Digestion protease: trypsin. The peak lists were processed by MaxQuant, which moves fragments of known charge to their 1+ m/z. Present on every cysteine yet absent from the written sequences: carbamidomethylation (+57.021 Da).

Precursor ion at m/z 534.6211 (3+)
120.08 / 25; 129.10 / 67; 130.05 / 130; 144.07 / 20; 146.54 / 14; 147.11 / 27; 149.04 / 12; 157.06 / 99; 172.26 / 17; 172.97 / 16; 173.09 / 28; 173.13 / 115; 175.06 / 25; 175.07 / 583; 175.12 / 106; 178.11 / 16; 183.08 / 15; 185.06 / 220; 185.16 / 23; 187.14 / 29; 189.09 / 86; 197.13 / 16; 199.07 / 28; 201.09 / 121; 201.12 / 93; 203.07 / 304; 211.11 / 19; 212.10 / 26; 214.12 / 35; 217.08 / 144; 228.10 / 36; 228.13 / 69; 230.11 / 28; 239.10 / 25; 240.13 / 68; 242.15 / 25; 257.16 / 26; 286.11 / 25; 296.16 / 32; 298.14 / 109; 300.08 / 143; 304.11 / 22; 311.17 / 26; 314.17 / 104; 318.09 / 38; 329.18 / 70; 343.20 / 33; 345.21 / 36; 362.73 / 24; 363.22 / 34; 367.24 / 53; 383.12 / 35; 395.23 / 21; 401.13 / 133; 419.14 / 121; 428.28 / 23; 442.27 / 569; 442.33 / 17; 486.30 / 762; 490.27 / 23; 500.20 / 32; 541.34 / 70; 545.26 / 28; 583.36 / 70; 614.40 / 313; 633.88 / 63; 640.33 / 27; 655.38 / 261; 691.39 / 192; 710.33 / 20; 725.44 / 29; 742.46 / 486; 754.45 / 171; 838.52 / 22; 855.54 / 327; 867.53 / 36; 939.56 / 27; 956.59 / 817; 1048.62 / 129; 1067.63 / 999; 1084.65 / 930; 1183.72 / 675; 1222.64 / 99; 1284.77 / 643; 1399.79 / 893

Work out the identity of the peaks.
173.13: int TV-CO
175.07: a2
175.12: y1
185.06: b2-H2O
189.09: int DT-CO
199.07: int DT-H2O
201.12: int TV
203.07: b2
212.10: int QT-H2O
217.08: int DT
228.13: int VQ
230.11: int QT
242.15: int LQ
257.16: int QK
286.11: int SDT-H2O
300.08: b3-H2O
304.11: int SDT
311.17: int TVQ-H2O
318.09: b3
329.18: int TVQ
343.20: int QTL
362.73: y6-H2O(2+)
363.22: y6-NH3(2+)
401.13: b4-H2O
419.14: b4
428.28: y7(2+)
442.27: int VQTL
486.30: y4
500.20: b5-H2O
583.36: y10-H2O(2+)
614.40: y5
633.88: y11-H2O(2+)
691.39: y12-H2O(2+)
725.44: y6-NH3
742.46: y6
838.52: y7-NH3
855.54: y7
939.56: y8-NH3
956.59: y8
1084.65: y9
1183.72: y10
1284.77: y11
1399.79: y12

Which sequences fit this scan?
DSDTVQTLQKPTIR
How sure: 99%
Alternatives: -

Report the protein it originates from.
DNA-directed RNA polymerase III subunit RPC4 isoform X1 (LOC113502142, A0A7E5WF68, Trichoplusia ni), residues 113 to 126.

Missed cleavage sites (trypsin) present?
Zero.

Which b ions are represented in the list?
b2, b3 and b4.

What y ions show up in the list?
y1, y4, y5, y6, y7, y8, y9, y10, y11 and y12.